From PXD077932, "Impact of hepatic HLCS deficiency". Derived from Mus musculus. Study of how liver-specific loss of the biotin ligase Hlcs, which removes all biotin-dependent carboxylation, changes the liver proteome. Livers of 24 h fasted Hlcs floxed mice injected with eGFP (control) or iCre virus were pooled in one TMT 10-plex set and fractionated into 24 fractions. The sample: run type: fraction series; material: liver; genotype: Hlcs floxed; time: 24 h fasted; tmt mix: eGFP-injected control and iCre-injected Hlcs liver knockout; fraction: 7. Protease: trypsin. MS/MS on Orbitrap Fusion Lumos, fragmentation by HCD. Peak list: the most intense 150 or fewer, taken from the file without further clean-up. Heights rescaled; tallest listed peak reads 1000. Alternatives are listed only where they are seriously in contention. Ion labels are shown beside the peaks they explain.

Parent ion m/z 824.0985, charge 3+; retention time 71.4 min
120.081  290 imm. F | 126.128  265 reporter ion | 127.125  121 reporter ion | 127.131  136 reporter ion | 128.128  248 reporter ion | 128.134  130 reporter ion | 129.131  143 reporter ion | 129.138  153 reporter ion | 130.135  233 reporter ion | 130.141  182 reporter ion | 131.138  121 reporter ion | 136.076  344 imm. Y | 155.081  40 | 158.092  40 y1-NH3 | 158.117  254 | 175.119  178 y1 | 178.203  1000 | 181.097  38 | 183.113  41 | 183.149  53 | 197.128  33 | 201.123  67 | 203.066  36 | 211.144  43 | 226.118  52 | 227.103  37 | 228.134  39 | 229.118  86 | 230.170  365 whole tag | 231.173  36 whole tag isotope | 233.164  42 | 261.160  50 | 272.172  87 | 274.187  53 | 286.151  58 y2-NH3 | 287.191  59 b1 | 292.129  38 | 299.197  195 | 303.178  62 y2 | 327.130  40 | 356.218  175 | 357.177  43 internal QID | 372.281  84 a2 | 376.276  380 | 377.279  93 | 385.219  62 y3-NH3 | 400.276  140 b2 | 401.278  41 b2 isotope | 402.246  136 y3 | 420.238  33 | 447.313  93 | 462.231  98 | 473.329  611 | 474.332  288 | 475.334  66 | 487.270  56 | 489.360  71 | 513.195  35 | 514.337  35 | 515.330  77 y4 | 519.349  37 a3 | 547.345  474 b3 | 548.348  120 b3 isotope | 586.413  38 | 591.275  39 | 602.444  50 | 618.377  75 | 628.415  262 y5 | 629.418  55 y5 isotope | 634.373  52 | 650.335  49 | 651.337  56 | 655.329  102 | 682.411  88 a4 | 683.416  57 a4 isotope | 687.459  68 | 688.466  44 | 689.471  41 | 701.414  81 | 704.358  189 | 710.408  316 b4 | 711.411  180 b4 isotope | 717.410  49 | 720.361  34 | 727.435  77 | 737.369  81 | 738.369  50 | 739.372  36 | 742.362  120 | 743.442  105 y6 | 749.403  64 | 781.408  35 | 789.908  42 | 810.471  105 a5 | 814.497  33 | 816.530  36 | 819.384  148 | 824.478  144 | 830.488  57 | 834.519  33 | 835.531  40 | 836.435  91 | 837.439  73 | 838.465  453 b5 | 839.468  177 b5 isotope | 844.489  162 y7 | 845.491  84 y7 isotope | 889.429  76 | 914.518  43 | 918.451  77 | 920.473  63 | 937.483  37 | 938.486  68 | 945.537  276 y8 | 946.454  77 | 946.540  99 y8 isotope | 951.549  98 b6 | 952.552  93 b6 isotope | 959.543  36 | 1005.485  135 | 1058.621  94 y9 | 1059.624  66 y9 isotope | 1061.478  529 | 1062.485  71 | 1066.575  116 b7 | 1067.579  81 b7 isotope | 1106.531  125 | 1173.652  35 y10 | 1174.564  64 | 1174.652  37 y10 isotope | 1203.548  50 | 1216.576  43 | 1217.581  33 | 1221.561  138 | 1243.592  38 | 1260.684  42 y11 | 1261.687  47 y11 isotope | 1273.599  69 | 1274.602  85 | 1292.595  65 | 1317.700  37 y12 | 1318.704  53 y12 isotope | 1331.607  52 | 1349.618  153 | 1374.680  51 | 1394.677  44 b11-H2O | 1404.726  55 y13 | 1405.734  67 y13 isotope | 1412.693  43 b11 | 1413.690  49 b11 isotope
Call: [TMT6plex]-GIFYQIDSGSDLTTDLIVQR
Match probability: 0.90
Modified residues: a TMT 6/10/11-plex tag on the N-terminus; Chemical formula: C107[13C]4H177N26[15N]O36; Monoisotopic mass: 2469.2954 Da; Precursor error: -8.8 ppm; Explained intensity: 48%; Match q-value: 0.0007; Precursor neutral mass: 2469.274 Da; Order not fixed by the main ion series: none